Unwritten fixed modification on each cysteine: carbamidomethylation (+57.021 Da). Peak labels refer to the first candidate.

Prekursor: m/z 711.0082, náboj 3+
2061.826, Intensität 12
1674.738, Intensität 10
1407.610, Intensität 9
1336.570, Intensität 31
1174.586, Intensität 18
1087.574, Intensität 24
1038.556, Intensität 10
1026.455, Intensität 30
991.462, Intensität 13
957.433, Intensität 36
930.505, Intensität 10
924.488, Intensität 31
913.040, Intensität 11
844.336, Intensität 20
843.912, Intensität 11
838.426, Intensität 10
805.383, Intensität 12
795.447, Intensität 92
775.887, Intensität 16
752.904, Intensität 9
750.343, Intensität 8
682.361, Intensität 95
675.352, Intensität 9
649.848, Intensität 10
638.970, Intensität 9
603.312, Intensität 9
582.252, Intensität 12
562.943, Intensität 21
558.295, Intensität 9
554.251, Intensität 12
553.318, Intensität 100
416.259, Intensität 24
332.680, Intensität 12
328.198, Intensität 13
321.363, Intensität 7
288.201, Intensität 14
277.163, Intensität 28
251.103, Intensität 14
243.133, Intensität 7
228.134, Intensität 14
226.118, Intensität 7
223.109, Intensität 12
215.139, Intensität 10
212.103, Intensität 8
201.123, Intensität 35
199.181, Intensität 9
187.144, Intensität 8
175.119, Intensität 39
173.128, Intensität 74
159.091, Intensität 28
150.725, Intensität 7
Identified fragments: {"y1": 175.119, "y2": 288.201, "y3": 416.259, "y4": 553.318, "y4^2": 277.163, "y5": 682.361, "y6": 795.447, "y7": 924.488, "y9": 1174.586, "y13^2": 843.912, "b2": 201.123, "b5": 582.252, "b7": 844.336, "b8": 957.433, "b11": 1336.570, "y5-H2O^2": 332.680, "b9-H2O": 1026.455, "a2": 173.128, "LE-CO internal": 215.139, "SY-CO internal": 223.109, "LE internal": 243.133, "SY internal": 251.103}
Best hit: SLEDHFDISYELEHQIR
Estimated confidence: confident, 99%
Also possible: n/a
Modified residues: none
Molecular formula: C94H139N25O32
Precursor mass error: +0.5 ppm
Intensity explained: 69%
Bond coverage: 12 of 16

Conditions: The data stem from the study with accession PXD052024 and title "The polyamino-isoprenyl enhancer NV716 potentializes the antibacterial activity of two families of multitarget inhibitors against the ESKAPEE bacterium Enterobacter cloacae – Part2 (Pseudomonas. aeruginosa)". This sample is of Pseudomonas aeruginosa BWHPSA046 origin. Sample conditions: strain: PAO1; material: total cell lysate; extract: streptavidin enrichment of desthiobiotin-clicked proteins. Digestion of the proteins employed trypsin. Mass spectrometer: Q Exactive Plus. Note that fragments of known charge are reported as if singly charged.